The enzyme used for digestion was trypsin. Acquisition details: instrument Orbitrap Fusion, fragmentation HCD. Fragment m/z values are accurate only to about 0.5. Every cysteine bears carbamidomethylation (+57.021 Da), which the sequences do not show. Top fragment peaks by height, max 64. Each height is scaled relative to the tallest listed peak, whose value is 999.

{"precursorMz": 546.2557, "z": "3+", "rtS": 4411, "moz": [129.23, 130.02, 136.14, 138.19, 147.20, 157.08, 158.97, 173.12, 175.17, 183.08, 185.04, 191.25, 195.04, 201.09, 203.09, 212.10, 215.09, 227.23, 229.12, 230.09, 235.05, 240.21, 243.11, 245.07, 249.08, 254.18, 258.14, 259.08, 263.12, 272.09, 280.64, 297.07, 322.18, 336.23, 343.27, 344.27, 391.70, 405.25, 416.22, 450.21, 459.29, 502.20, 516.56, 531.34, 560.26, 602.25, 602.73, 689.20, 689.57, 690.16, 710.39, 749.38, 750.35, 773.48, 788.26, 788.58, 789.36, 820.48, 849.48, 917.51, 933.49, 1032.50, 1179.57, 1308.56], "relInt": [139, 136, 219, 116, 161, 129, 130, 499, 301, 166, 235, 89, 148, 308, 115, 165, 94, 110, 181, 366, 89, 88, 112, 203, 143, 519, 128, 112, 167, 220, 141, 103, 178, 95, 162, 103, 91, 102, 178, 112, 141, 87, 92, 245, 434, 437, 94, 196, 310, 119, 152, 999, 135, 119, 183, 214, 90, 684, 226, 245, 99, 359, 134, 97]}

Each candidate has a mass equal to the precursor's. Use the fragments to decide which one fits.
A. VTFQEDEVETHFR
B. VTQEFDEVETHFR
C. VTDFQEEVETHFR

It is B, VTQEFDEVETHFR.

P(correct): 0.99
Assigned peaks: 175.17 = y1 | 322.18 = y2 | 560.26 = y4 | 280.64 = y4²⁺ | 689.57 = y5 | 788.58 = y6 | 917.51 = y7 | 1032.50 = y8 | 1179.57 = y9 | 1308.56 = y10 | 201.09 = b2 | 849.48 = b7 | 157.08 = y1-H2O | 183.08 = b2-H2O | 416.22 = b7-H2O²⁺ | 173.12 = a2 | 230.09 = y3²⁺ or b4²⁺ | 459.29 = y3 or y7²⁺